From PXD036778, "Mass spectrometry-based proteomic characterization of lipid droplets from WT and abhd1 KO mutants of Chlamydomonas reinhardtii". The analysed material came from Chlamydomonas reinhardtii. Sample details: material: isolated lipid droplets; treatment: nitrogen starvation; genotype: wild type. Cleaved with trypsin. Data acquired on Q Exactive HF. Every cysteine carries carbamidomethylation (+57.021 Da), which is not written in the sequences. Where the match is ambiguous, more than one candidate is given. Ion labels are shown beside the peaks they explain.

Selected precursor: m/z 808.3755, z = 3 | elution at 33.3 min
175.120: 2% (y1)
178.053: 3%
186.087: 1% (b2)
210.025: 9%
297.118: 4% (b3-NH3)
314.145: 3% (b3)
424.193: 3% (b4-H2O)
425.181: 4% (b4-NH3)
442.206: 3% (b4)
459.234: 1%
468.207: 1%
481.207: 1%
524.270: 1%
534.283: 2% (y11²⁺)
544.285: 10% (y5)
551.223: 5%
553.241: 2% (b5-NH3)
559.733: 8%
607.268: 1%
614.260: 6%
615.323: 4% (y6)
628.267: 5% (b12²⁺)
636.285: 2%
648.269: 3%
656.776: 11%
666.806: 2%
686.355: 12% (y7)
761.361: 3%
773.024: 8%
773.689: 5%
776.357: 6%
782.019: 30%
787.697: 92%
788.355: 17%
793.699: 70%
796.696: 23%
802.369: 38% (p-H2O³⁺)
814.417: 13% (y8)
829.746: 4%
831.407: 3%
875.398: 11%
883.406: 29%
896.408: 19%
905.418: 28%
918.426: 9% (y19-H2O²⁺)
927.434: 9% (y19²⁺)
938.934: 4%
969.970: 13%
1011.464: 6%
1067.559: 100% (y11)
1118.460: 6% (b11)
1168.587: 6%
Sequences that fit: {"QGQQQPAAAAEHTPGVQAAPTGNR, carrying a calcium ion in place of two protons (+37.947 Da) at an undetermined site": "probable"}
Source protein: Uncharacterized protein (CHLRE_06g278102v5, A0A2K3DNW4) | Protein positions: 169-192 | Taxon: Chlamydomonas reinhardtii